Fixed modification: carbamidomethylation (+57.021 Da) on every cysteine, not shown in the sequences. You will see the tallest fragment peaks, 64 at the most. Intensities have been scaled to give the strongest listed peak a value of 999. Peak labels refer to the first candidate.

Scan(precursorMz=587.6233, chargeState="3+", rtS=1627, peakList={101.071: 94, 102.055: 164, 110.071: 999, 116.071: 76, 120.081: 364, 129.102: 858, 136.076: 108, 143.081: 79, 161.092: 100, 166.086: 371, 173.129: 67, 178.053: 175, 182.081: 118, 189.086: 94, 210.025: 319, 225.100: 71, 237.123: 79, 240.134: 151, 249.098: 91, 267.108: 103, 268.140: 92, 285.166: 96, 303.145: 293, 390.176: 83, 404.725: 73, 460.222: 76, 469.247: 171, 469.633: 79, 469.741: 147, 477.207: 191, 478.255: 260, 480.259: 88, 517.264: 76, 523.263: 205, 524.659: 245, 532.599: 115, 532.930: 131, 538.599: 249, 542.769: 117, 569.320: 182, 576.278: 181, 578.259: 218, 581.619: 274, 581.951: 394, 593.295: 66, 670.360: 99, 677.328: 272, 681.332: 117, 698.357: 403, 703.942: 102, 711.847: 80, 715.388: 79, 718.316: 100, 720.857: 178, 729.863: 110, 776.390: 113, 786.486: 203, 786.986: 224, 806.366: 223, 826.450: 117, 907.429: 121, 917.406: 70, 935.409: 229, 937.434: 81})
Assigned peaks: 166.09 = y1, 303.15 = y2, 390.18 = y3, 477.21 = y4, 576.28 = y5, 677.33 = y6, 806.37 = y7, 935.41 = y8, 285.17 = b2, 569.32 = b5, 698.36 = b6, 826.45 = b7, 478.26 = b8(2+), 542.77 = b9(2+), 593.30 = b10(2+), 729.86 = b13(2+), 917.41 = y8-H2O, 268.14 = b2-NH3, 681.33 = b6-NH3, 404.73 = b7-H2O(2+), 469.25 = b8-H2O(2+), 469.74 = b8-NH3(2+), 720.86 = b13-H2O(2+), 101.07 = a1, 670.36 = a6, 581.62 = precursor-H2O(3+), 581.95 = precursor-NH3(3+), 225.10 = int. SH, 102.06 = E immonium, 110.07 = H immonium, 120.08 = F immonium
Best candidate: QRVGQEKEETVSSHF (0.99)
Calculated mass: 1759.8489 Da
Mass error: -0.5 ppm
Explained intensity: 57%
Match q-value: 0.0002
Neutral mass: 1759.848 Da

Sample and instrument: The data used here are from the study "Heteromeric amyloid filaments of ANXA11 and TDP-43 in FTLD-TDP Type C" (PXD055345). This one is from Homo sapiens. Experimental condition: material: prefrontal cortex, sarkosyl-insoluble filament extract; clinical group: FTLD-TDP type C; extract: sarkosyl-insoluble, chymotrypsin digest; fraction: 1. The peptides result from digestion with chymotrypsin. Note that the data were acquired on Q Exactive Plus with HCD fragmentation.